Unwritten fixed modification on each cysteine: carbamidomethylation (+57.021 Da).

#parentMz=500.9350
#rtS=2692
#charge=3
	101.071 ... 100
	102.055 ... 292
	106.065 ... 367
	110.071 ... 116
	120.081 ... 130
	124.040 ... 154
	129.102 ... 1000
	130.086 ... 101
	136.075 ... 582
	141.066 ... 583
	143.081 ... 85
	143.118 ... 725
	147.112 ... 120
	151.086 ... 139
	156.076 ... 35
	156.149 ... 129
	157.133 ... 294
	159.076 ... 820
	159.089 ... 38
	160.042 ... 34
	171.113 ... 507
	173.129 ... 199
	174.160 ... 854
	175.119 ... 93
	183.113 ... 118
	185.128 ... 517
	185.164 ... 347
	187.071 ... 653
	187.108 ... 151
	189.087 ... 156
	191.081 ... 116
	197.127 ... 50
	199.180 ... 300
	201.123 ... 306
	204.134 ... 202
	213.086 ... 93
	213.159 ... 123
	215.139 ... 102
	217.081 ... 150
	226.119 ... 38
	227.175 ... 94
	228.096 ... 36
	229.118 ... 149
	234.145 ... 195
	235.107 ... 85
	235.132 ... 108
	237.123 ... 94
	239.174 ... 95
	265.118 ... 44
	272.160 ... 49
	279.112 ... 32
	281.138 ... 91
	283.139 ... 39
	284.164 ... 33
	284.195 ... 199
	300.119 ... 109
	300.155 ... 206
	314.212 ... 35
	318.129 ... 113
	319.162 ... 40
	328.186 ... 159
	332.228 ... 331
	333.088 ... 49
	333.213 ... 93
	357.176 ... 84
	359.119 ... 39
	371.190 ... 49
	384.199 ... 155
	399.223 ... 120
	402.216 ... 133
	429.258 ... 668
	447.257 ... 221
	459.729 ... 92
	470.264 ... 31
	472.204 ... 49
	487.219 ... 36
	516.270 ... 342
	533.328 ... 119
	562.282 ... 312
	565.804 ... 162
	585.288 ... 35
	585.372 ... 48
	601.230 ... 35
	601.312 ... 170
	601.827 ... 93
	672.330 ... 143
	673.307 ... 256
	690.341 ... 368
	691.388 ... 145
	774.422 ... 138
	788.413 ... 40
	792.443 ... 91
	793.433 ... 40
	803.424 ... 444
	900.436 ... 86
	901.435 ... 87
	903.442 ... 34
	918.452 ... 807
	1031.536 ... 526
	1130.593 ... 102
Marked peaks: 147.112 (y1 +K) | 204.134 (y2 +G) | 332.228 (y3 +K) | 447.257 (y4 +D) | 562.282 (y5 +D) | 690.341 (y6 +Q) | 803.424 (y7 +I) | 402.216 (y7^2) | 918.452 (y8 +D) | 459.729 (y8^2) | 1031.536 (y9 +L) | 516.270 (y9^2) | 1130.593 (y10 +V) | 565.804 (y10^2) | 187.071 (b2 +GE) | 300.155 (b3 +I) | 371.190 (b4 +A) | 470.264 (b5 +V) | 129.102 (y1-H2O) | 130.086 (y1-NH3) | 187.108 (y2-NH3) | 672.330 (y6-H2O) | 673.307 (y6-NH3) | 900.436 (y8-H2O) | 159.076 (a2) | 272.160 (a3) | 284.195 (int. IAV) | 328.186 (int. VLD) | 357.176 (int. DIQ) | 359.119 (int. QDD) | 399.223 (int. AVLD) | 472.204 (int. DIQD) | 101.071 (imm. Q) | 102.055 (imm. E) | 901.435 (y8-H2O 13C)
Peptide call: GEIAVLDIQDDKGK (firm, 99%)
Mods: none
Molecular formula: C64H109N17O24
Theoretical neutral mass: 1499.7831 Da
Error: +0.0 ppm
Intensity explained: 45%
Bonds covered: 12 of 13
Precursor neutral mass: 1499.783 Da
Residues the ladder does not order: G1-E2

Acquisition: The protein sample was treated with trypsin for digestion. The experiment used Q Exactive as its mass spectrometer.